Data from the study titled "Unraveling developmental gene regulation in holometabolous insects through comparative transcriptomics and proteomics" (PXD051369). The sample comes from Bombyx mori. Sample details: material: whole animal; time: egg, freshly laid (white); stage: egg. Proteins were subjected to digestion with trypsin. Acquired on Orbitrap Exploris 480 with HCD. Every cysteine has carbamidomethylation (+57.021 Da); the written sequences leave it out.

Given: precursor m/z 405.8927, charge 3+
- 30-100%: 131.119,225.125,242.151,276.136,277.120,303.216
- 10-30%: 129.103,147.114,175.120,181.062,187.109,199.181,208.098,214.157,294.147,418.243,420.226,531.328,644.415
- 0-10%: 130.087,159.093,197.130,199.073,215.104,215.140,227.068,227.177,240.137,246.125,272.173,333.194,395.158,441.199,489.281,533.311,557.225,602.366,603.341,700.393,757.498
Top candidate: EDDVLLIDKR, 99%
Mods: none
Matched peaks: 175.120 is y1 | 227.068 is b2-H2O | 303.216 is y2 | 418.243 is y3 | 531.328 is y4 | 644.415 is y5 | 757.498 is y6